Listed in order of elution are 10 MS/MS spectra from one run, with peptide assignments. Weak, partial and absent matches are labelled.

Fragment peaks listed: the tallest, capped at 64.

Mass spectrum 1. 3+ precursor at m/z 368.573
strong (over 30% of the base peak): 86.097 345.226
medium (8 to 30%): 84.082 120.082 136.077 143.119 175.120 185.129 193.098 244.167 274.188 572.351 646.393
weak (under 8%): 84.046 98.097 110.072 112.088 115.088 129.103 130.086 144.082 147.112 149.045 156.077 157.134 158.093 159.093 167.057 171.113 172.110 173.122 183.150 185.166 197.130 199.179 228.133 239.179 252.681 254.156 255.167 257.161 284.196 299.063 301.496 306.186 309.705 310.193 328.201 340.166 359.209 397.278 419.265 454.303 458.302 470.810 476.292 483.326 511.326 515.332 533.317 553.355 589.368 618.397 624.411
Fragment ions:
- 175.120: y1+ +R
- 274.188: y2+ +V
- 345.226: y3+ +A
- 458.302: y4+ +L
- 515.332: y5+ +G
- 572.351: y6+ +G
- 306.186: b2+ +YK[+14.0157]
- 419.265: b3+ +L
- 589.368: b5+ +LG
- 646.393: b6+ +G
- 158.093: y1-NH3+
- 257.161: y2-NH3+
- 328.201: y3-NH3+
- 618.397: a6+
- 143.119: internal LG-CO
- 157.134: internal LA-CO
- 171.113: internal LG
- 185.129: internal LA
- 228.133: internal LGG
- 284.196: internal LLG
- 86.097: L/I immonium
- 112.088: R-NH3 immonium
- 136.077: Y immonium
Assignment: YK[+14.0157]LLGGLAVR
Certainty: strong
Share of listed intensity explained: 65%
Organism: Homo sapiens
Neutral mass: 1102.697 Da

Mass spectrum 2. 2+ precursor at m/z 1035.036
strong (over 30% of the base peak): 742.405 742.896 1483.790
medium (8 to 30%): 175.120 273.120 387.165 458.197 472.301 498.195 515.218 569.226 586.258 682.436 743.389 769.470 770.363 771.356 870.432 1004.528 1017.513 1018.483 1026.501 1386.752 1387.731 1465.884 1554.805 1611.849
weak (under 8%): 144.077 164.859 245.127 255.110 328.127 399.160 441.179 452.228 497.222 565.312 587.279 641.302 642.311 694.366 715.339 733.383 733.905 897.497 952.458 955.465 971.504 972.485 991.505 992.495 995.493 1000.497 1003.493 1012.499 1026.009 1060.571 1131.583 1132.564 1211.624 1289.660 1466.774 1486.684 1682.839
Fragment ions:
- 175.120: y1+ +R
- 682.436: y6+
- 769.470: y7+ +S
- 1060.571: y9+ +YQ
- 1289.660: y12+ +GTA
- 1386.752: y13+ +P
- 1483.790: y14+ +P
- 742.405: y14++
- 1554.805: y15+ +A
- 1611.849: y16+ +G
- 273.120: b2+ +[+57.0215]-NT
- 387.165: b3+ +N
- 458.197: b4+ +A
- 515.218: b5+ +G
- 586.258: b6+ +A
- 1466.774: y14-NH3+
- 733.383: y14-H2O++
- 255.110: b2-H2O+
- 441.179: b4-NH3+
- 498.195: b5-NH3+
- 569.226: b6-NH3+
- 144.077: a1+
- 245.127: a2+
- 1026.009: precursor-H2O++
- 1026.501: precursor-NH3++
- 587.279: internal PPGTAY
Assignment: [+57.0215]-NTNAGAPPGTAYQSPLPLSR
Certainty: very weak
Neutral mass: 2068.057 Da

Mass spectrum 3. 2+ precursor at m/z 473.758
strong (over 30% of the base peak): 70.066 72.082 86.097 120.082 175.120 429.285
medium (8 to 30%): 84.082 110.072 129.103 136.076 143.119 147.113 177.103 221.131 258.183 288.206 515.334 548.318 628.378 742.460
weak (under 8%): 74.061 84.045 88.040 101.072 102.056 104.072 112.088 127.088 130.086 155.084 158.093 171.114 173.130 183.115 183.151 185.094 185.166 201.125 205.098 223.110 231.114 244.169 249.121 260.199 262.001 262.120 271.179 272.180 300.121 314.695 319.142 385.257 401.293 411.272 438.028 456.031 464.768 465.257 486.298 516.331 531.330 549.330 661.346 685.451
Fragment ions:
- 175.120: y1+ +R
- 385.257: y3+ +IP
- 548.318: y4+ +Y
- 185.094: b2+ +[+27.9949]-VG
- 300.121: b3+ +D
- 158.093: y1-NH3+
- 70.066: P immonium
- 72.082: V immonium
- 86.097: L/I immonium
- 88.040: D immonium
- 112.088: R-NH3 immonium
- 136.076: Y immonium
Assignment: [+27.9949]-VGDVYIPR
Certainty: weak
Neutral mass: 945.501 Da

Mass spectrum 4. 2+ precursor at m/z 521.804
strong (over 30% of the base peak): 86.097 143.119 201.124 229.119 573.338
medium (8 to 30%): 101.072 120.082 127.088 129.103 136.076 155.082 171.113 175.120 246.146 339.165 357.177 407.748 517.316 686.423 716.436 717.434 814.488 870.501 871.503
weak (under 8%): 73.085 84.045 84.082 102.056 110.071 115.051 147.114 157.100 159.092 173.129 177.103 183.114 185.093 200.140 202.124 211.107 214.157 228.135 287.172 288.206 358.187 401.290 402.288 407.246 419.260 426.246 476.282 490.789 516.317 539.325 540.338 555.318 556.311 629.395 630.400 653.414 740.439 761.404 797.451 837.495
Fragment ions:
- 175.120: y1+ +R
- 476.282: y4+ +TTV
- 573.338: y5+ +P
- 287.172: y5++
- 686.423: y6+ +L
- 814.488: y7+ +Q
- 407.748: y7++
- 229.119: b2+ +[+27.9949]-SI
- 357.177: b3+ +Q
- 555.318: y5-H2O+
- 556.311: y5-NH3+
- 797.451: y7-NH3+
- 211.107: b2-H2O+
- 339.165: b3-H2O+
- 201.124: a2+
- 84.045: Q-NH3 immonium
- 86.097: L/I immonium
- 101.072: Q immonium
Assignment: [+27.9949]-SIQLPTTVR
Certainty: moderate
Not ruled out: S[+27.9949]IQLPTTVR (very weak)
The fragments leave the site open.
Organism: Homo sapiens
Neutral mass: 1041.593 Da

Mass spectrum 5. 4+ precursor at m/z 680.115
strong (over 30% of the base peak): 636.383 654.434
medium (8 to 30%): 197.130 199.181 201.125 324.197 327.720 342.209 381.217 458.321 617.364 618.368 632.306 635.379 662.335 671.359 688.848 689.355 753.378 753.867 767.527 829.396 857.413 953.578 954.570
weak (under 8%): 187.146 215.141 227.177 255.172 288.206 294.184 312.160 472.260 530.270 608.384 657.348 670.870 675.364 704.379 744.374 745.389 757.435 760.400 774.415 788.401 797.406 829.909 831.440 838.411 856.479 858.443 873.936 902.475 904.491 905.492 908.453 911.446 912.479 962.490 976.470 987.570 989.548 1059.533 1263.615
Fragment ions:
- 288.206: y2+ +IR
- 458.321: y4+ +VA
- 654.434: y6+ +PV
- 327.720: y6++
- 767.527: y7+ +I
- 953.578: y9+ +GE
- 744.374: b6+
- 1059.533: b9+ +LSD
- 530.270: b9++
- 1263.615: b11+ +FG
- 632.306: b11++
- 688.848: b12++ +L
- 753.378: b13++ +E
- 911.446: b17++
- 342.209: y3-NH3+
- 838.411: b15-H2O++
- 873.936: b16-H2O++
- 689.355: b12++ iso1
Assignment: K[+14.0157]TFSHELSDFGLESTAGEIPVVAIR
Certainty: very weak
Not ruled out: KTFSHE[+14.0157]LSDFGLESTAGEIPVVAIR (very weak)
The fragments leave the site open.
Neutral mass: 2716.431 Da

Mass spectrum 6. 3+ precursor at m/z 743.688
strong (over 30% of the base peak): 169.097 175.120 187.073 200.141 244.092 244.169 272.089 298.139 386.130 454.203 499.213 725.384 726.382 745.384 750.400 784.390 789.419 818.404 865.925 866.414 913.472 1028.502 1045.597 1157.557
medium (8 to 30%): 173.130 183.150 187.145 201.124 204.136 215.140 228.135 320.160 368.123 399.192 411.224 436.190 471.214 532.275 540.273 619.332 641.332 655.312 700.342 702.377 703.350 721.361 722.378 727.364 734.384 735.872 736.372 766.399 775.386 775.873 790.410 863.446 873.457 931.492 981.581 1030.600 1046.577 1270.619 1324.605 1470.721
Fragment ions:
- 244.169: y2+ +PK
- 619.332: y5+ +HTH
- 766.399: y6+ +F
- 913.472: y7+ +F
- 1028.502: y8+ +D
- 1157.557: y9+ +E
- 1270.619: y10+ +L
- 700.342: y11++ +E
- 1470.721: y12+ +A
- 735.872: y12++
- 784.390: y13++ +P
- 865.925: y14++ +Y
- 272.089: b3+ +[+27.9949]-GGE
- 386.130: b4+ +N
- 499.213: b5+ +I
- 775.386: y13-H2O++
- 775.873: y13-NH3++
- 368.123: b4-H2O+
- 244.092: a3+
- 298.139: internal PAE
- 411.224: internal PAEL
- 540.273: internal PAELE
- 736.372: y12++ iso1
Assignment: [+27.9949]-GGENIYPAELEDFFHTHPK
Certainty: strong
Share of listed intensity explained: 44%
Organism: Homo sapiens
Neutral mass: 2228.042 Da

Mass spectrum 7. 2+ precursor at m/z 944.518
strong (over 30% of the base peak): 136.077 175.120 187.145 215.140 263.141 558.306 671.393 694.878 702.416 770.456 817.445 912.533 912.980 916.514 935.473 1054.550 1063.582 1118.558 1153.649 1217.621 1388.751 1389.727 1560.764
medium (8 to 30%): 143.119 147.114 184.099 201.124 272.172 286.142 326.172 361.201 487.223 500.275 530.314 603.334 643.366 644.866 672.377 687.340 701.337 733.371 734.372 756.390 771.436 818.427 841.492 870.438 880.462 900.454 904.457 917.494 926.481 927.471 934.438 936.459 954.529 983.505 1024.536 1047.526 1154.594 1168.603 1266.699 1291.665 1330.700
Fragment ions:
- 175.120: y1+ +R
- 702.416: y6+
- 817.445: y7+ +D
- 916.514: y8+ +V
- 1063.582: y9+ +F
- 1388.751: y11+ +PK[+100.0160]
- 694.878: y11++
- 215.140: b2+ +TL
- 500.275: b5+ +LGD
- 1054.550: b9-NH3+
- 1168.603: b10-H2O+
- 187.145: a2+
- 286.142: internal LGD
- 687.340: internal PK[+100.0160]FVD
Assignment: TLLGDPK[+100.0160]FVDVTEVVR
Certainty: strong
Share of listed intensity explained: 36%
Neutral mass: 1887.021 Da

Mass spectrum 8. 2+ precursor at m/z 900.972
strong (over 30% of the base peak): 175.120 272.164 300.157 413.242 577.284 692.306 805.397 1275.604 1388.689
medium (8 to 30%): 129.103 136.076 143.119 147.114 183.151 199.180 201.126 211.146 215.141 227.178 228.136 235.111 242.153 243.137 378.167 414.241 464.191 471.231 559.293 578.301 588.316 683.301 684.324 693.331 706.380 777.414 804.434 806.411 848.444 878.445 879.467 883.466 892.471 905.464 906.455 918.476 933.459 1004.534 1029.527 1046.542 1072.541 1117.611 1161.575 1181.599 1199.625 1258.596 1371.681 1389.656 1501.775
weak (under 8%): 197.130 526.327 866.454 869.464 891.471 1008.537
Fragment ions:
- 175.120: y1+ +R
- 464.191: y3+ +C[+57.0215]E
- 577.284: y4+ +L
- 692.306: y5+ +D
- 805.397: y6+ +L
- 918.476: y7+ +L
- 1161.575: y9+ +NE
- 1275.604: y10+ +N
- 1388.689: y11+ +L
- 1501.775: y12+ +I
- 300.157: b3+ +[+27.9949]-TGI
- 413.242: b4+ +I
- 526.327: b5+ +L
- 883.466: b8+ +NNE
- 272.164: a3+
- 199.180: internal II-CO
- 215.141: internal EL-CO
- 227.178: internal II
- 228.136: internal LN
- 243.137: internal EL
Assignment: [+27.9949]-TGIILNNELLDLC[+57.0215]ER
Certainty: strong
Share of listed intensity explained: 50%
Organism: Homo sapiens
Neutral mass: 1799.929 Da

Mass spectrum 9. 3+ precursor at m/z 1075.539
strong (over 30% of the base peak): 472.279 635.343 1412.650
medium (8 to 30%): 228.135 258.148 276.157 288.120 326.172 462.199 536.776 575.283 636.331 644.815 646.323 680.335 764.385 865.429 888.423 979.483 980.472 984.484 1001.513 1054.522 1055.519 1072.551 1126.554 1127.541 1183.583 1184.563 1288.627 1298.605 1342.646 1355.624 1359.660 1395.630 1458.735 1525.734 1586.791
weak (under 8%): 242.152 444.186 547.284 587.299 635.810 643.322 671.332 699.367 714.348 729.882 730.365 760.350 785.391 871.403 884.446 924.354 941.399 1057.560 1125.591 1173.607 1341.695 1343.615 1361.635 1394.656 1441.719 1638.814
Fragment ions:
- 276.157: y2+ +EK
- 472.279: y4+ +PV
- 635.343: y5+ +Y
- 764.385: y6+ +E
- 865.429: y7+ +T
- 979.483: y8+ +N
- 1126.554: y9+ +F
- 1183.583: y10+ +G
- 1298.605: y11+ +N[+0.9840]
- 1355.624: y12+ +G
- 1412.650: y13+ +G
- 1525.734: y14+ +L
- 1638.814: y15+ +I
- 462.199: b5+
- 575.283: b6+ +I
- 646.323: b7+ +A
- 888.423: b9+ +NQ
- 1001.513: b10+ +L
- 1072.551: b11+ +A
- 1173.607: b12+ +T
- 1288.627: b13+ +D
- 1359.660: b14+ +A
- 1458.735: b15+ +V
- 1586.791: b16+ +Q
- 258.148: y2-H2O+
- 1394.656: y13-H2O+
- 1395.630: y13-NH3+
- 444.186: b5-H2O+
- 871.403: b9-NH3+
- 984.484: b10-NH3+
- 1054.522: b11-H2O+
- 1055.519: b11-NH3+
- 1342.646: b14-NH3+
- 1441.719: b15-NH3+
- 228.135: internal VQ
- 242.152: internal QL
- 288.120: internal ATD
- 326.172: internal PVE
Assignment: AFAGDIANQLATDAVQILGGN[+0.9840]GFNTEYPVEK
Certainty: strong
Not ruled out: AFAGDIANQLATDAVQILGGNGFN[+0.9840]TEYPVEK (very weak)
The fragments leave the site open.
Share of listed intensity explained: 75%
Organism: Homo sapiens
Neutral mass: 3223.595 Da

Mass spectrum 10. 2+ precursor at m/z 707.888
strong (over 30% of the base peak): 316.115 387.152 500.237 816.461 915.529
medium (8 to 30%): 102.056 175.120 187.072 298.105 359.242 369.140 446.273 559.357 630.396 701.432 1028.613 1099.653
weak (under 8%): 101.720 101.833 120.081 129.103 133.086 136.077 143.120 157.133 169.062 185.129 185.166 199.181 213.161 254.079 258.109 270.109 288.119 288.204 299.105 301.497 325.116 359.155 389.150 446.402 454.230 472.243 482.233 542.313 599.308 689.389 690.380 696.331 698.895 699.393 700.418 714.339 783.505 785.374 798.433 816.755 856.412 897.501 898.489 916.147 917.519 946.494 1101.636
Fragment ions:
- 175.120: y1+ +R
- 288.204: y2+ +L
- 359.242: y3+ +A
- 446.273: y4+ +S
- 559.357: y5+ +L
- 630.396: y6+ +A
- 701.432: y7+ +A
- 816.461: y8+ +D
- 915.529: y9+ +V
- 1028.613: y10+ +I
- 1099.653: y11+ +A
- 187.072: b2+ +[+27.9949]-TG
- 316.115: b3+ +E
- 387.152: b4+ +A
- 500.237: b5+ +I
- 599.308: b6+ +V
- 714.339: b7+ +D
- 785.374: b8+ +A
- 856.412: b9+ +A
- 169.062: b2-H2O+
- 298.105: b3-H2O+
- 369.140: b4-H2O+
- 102.056: a1+
- 288.119: a3+
- 359.155: a4+
- 472.243: a5+
- 157.133: internal AI-CO
- 185.129: internal AI
- 185.166: internal IV-CO
- 213.161: internal IV
- 258.109: internal GEA
Assignment: [+27.9949]-TGEAIVDAALSALR
Certainty: strong
Share of listed intensity explained: 89%
Organism: Homo sapiens
Neutral mass: 1413.761 Da

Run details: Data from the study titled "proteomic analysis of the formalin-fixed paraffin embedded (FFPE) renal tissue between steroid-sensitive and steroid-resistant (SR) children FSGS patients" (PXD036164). The sample originates from Homo sapiens. Experimental condition: material: kidney biopsy, formalin-fixed paraffin-embedded; clinical group: focal segmental glomerulosclerosis (children). Digestion of the proteins employed trypsin. Precursors were fragmented using HCD; instrument: Q Exactive HF.